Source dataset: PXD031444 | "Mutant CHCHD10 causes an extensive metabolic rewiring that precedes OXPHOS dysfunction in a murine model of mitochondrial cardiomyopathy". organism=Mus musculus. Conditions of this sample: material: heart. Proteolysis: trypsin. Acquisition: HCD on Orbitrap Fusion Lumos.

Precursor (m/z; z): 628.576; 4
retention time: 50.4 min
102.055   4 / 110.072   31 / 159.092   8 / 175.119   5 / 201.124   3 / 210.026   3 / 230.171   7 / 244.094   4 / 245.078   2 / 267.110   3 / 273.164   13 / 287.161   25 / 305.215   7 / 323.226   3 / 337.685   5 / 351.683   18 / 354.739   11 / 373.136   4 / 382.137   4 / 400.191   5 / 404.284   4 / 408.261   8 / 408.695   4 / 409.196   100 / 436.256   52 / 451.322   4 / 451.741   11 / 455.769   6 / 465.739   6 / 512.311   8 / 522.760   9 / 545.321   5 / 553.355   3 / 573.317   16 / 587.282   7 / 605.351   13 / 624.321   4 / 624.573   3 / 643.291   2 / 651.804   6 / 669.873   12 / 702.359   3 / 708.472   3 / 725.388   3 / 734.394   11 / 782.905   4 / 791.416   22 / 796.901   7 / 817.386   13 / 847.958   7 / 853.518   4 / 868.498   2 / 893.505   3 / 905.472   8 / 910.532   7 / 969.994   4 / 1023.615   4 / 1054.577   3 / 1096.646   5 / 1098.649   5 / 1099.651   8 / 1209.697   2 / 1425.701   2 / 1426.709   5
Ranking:
* [TMTpro]-MHEDINEEWISDK[TMTpro]TR, probability 0.99
Mods: a TMTpro tag on the N-terminus and a TMTpro tag on K13
Calculated monoisotopic mass: 2510.2721 Da
Share of listed intensity explained: 83%
Backbone bonds with an ion: 12 of 14
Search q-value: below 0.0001
Neutral mass: 2510.275 Da
Residues the ladder does not order: S11-D12, K13-T14
Marked peaks:
* 102.055 = E immonium
* 110.072 = H immonium
* 159.092 = W immonium
* 175.119 = y1
* 201.124 = internal IS
* 244.094 = internal NE
* 245.078 = internal ED
* 267.110 = internal HE
* 287.161 = b2^2
* 305.215 = whole tag
* 351.683 = b3^2
* 354.739 = y3^2
* 373.136 = internal NEE
* 382.137 = internal HED
* 400.191 = b4-H2O^2
* 408.261 = a1
* 409.196 = b4^2
* 436.256 = b1
* 455.769 = y5^2
* 465.739 = b5^2
* 512.311 = y6^2
* 522.760 = b6^2
* 545.321 = a2
* 573.317 = b2
* 587.282 = b7^2
* 605.351 = y7^2
* 624.321 = p-NH3^4
* 624.573 = p-NH3^4 13C
* 643.291 = b8-NH3^2
* 651.804 = b8^2
* 669.873 = y8^2
* 702.359 = b3
* 708.472 = y3
* 725.388 = y9-H2O^2
* 734.394 = y9^2
* 782.905 = y10-NH3^2
* 791.416 = y10^2
* 817.386 = b4
* 847.958 = y11^2
* 893.505 = y5-NH3
* 905.472 = y12^2
* 910.532 = y5
* 969.994 = y13^2
* 1023.615 = y6
* 1209.697 = y7